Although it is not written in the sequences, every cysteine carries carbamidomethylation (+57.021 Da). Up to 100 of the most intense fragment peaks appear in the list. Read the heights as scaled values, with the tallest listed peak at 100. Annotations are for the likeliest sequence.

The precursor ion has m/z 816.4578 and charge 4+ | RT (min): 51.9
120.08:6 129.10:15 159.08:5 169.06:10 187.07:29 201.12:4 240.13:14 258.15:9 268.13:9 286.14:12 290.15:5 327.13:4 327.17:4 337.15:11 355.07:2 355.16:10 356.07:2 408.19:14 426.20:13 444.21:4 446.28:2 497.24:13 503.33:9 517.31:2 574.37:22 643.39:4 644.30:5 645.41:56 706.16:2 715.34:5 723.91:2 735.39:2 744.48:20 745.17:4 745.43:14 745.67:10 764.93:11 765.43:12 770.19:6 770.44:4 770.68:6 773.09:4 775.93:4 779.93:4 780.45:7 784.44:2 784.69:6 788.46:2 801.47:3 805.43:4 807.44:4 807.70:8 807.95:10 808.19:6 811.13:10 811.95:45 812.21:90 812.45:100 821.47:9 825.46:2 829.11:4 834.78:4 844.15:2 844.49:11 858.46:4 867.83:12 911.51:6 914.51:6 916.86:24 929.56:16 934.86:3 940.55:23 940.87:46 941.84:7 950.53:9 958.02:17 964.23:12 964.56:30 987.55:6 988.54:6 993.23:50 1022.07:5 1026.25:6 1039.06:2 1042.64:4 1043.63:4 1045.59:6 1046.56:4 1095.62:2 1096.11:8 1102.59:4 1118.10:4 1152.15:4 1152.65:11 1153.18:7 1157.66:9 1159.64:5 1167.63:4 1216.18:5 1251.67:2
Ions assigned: 503.33 = y4, 574.37 = y5 +A, 645.41 = y6 +A, 744.48 = y7 +V, 929.56 = y9 +NA, 1042.64 = y10 +I, 1157.66 = y11 +D, 643.39 = y12++ +K, 764.93 = y14++ +NE, 821.47 = y15++ +I, 914.51 = y16++ +W, 958.02 = y17++ +S, 1022.07 = y18++ +K, 1095.62 = y19++ +F, 1152.15 = y20++ +L, 811.13 = y21+++ +K, 844.15 = y22+++ +V, 867.83 = y23+++ +A, 916.86 = y24+++ +F, 940.55 = y25+++ +A, 964.23 = y26+++ +A, 993.23 = y27+++ +S, 745.17 = y27++++, 1026.25 = y28+++ +V, 187.07 = b2 +EG, 286.14 = b3 +V, 444.21 = b5 +SA, 1167.63 = b21++, 987.55 = b28+++, 129.10 = y1-H2O, 812.45 = y15-H2O++, 169.06 = b2-H2O, 268.13 = b3-H2O, 355.16 = b4-H2O, 426.20 = b5-H2O, 497.24 = b6-H2O, 644.30 = b7-H2O, 715.34 = b8-H2O, 1102.59 = b20-NH3++, 1251.67 = b23-NH3++, 159.08 = a2, 258.15 = a3, 811.95 = p-H2O++++, 812.21 = p-NH3++++, 201.12 = internal SL, 290.15 = internal AAF, 446.28 = internal FAVK, 120.08 = imm F, 745.43 = y27++++ M+1, 765.43 = y14++ M+1, 964.56 = y26+++ M+1
Assignment: EGVSAAFAVKLFKSWINEKDINAVAASLRK - 0.99
Mods: none; Monoisotopic mass: 3261.7874 Da; Precursor mass error: +4.5 ppm; Share of listed intensity explained: 72%; Bonds covered: 24 of 29; Taxon: Homo sapiens; Stretches of unproven order: E1-G2, N17-E18, N22-A23, S27-L28, R29-K30

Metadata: The sample was sourced from Homo sapiens. The digesting enzyme was trypsin. Method used for fragmentation: HCD.